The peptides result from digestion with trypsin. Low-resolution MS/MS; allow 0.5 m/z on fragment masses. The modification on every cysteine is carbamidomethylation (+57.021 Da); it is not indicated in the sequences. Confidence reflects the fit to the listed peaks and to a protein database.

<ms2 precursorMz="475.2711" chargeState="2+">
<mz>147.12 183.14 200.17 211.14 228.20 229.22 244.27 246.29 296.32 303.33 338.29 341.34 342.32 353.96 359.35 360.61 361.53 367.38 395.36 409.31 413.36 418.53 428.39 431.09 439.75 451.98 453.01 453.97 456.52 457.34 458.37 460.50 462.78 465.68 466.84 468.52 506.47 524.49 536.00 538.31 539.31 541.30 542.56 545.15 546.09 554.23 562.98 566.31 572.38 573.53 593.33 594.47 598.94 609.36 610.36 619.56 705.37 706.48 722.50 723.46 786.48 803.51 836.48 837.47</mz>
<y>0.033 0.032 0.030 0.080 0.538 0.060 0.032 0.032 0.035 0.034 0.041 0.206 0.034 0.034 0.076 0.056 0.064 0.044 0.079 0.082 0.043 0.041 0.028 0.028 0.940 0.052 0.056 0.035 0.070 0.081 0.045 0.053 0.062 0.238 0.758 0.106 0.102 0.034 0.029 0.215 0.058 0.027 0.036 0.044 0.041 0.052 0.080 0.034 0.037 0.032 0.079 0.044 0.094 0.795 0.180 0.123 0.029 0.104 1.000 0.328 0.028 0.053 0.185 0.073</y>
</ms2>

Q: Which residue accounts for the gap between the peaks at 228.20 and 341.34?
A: Between the peaks lies a gap of 113.14, matching leucine or isoleucine (L/I), for which the residue mass is 113.08.

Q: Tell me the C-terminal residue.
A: K, lysine.

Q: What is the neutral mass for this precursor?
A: Neutral mass = 2 × (m/z − 1.00728) = 948.528 Da.

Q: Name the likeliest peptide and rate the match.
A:
- INIAEYVK [0.99]

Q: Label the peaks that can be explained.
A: y1 147.12, a2 200.17, b2-17 211.14, b2 228.20, y2 246.29, b3 341.34, b4-17 395.36, y3 409.31, y4 538.31, y4 M+1 539.31, b5 541.30, y5 609.36, y5 M+1 610.36, y6 722.50, y6 M+1 723.46, b7-17 786.48, b7 803.51, y7 836.48, y7 M+1 837.47